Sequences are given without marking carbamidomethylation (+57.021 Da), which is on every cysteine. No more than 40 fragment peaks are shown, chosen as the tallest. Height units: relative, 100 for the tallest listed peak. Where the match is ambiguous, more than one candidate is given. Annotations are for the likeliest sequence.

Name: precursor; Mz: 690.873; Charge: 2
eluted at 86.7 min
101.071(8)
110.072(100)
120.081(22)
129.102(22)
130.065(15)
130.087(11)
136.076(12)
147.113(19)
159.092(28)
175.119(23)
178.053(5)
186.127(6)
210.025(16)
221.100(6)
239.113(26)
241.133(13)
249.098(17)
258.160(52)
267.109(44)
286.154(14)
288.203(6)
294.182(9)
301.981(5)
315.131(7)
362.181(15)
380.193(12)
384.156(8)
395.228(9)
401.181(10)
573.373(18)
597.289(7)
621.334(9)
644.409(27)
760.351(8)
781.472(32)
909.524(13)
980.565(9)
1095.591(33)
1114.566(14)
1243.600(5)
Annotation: {"101.071": "imm. Q", "110.072": "imm. H", "159.092": "imm. W", "175.119": "y1", "258.160": "a2", "286.154": "b2", "288.203": "y2", "315.131": "internal DAQ", "401.181": "b3", "573.373": "y5", "644.409": "y6", "781.472": "y7", "909.524": "y8", "980.565": "y9", "1095.591": "y10"}
Assignment: WVDAQHAATILR
Probability: 99%
Close rivals: n/a
Share of listed intensity explained: 53% | Source protein: Large ribosomal subunit protein bL21m (LtaPh_1407700, A0A640KH80) | Position in protein: 106-117 | Neutral mass: 1379.731 Da
Probably mixed in: HELLQYSDTFK (2+, m/z 690.84): y1 147.113, b2 267.109, y2 294.182, b3 380.193, y3 395.228, y5 597.289, b5 621.334, y6 760.351

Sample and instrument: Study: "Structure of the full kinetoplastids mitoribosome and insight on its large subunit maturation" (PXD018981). Species in the dataset: Leishmania tarentolae and Trypanosoma cruzi cruzi. Cleavage enzyme: trypsin. Measurements were performed with Q Exactive as the instrument.